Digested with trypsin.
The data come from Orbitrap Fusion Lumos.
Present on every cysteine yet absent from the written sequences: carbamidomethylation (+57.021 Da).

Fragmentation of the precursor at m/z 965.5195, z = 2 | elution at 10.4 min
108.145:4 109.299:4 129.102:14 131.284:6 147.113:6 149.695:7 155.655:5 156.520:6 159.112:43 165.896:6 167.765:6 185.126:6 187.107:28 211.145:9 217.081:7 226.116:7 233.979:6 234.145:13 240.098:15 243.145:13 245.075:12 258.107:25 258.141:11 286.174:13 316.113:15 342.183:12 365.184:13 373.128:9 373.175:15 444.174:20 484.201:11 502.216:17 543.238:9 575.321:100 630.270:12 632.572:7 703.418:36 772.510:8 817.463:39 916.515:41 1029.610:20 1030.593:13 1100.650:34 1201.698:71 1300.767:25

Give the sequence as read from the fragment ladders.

In neutral form, the 2+ precursor at m/z 965.5195 has a mass of 1929.024 Da.

Beginning at water plus a proton (19.018), read the y ions from the C-terminus:
y1 147.113: +128.095 = K
y2 234.145: +87.032 = S
y3 365.184: +131.039 = M
y5 575.321: +210.137 = a gap (could be L/I + P, in either order)
y6 703.418: +128.097 = K
y7 817.463: +114.045 = N
y8 916.515: +99.052 = V
y9 1029.610: +113.095 = L/I
y10 1100.650: +71.040 = A
y11 1201.698: +101.048 = T
y12 1300.767: +99.069 = V
Subtract the last y ion from the whole peptide (MH+): 629.26 = residues left unassigned

Reading the b ions from the N-terminus, with a proton (1.007) as the start:
b2 187.107: +186.100 = a gap (could be S + V, in either order)
b3 258.141: +71.034 = A
b4 373.175: +115.034 = D
b5 502.216: +129.041 = E
b6 630.270: +128.054 = Q

From these steps alone: [gap 186.100]ADEQVTALVNK[gap 210.137]MSK. L stands for leucine or isoleucine, which have the same mass.

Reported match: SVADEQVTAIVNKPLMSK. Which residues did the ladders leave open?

SV weighs 186.100, for the gap of 186.100.
PL weighs 210.137, for the gap of 210.137.
Its calculated mass is 1929.024 Da, and the precursor gives 1929.024.

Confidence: confident
Peak annotations: [(575.32, "y5+"), (1201.70, "y11+"), (159.11, "a2+"), (916.52, "y8+"), (817.46, "y7+"), (703.42, "y6+"), (1100.65, "y10+"), (187.11, "b2+"), (258.11, "int(EQ)"), (1300.77, "y12+"), (1029.61, "y9+"), (444.17, "int(ADEQ)"), (502.22, "b5+"), (240.10, "int(EQ-H2O)"), (316.11, "int(ADE)"), (373.18, "b4+"), (129.10, "y1-H2O+"), (234.15, "y2+"), (286.17, "int(TAI)"), (365.18, "y3+"), (243.15, "int(NK)"), (245.08, "int(DE)"), (630.27, "b6+"), (342.18, "int(PLM)"), (258.14, "b3+"), (484.20, "b5-H2O+"), (211.15, "int(PL)"), (217.08, "int(DE-CO)"), (147.11, "y1+")]